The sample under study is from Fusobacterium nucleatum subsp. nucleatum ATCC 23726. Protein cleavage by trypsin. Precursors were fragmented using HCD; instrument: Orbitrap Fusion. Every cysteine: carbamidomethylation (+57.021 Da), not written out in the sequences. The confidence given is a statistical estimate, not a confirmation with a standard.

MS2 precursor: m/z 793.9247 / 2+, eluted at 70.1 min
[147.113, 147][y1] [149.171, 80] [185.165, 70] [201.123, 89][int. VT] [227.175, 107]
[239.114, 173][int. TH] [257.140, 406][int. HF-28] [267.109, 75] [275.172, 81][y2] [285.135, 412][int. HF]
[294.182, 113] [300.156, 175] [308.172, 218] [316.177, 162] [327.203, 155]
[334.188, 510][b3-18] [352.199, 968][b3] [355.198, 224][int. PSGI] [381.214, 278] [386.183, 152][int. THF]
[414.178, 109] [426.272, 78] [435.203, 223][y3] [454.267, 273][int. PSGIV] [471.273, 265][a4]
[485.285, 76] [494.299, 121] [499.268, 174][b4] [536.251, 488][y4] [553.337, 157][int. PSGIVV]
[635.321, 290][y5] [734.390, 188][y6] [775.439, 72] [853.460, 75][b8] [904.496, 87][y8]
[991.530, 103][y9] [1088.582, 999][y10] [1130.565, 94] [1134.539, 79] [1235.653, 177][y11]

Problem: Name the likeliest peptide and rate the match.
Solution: {"ITHFPSGIVVTCQK": "very high, 99%"}

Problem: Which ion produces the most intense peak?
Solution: The peak at m/z 1088.582 comes from y10, that is, the last 10 residues (PSGIVVTCQK), charge 1+.

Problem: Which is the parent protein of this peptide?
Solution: Peptide chain release factor 2 (prfB, D5RCA2), residues 203 to 216.

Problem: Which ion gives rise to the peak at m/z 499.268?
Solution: The signal at m/z 499.268 corresponds to b4, namely the first 4 residues (ITHF), charge 1+.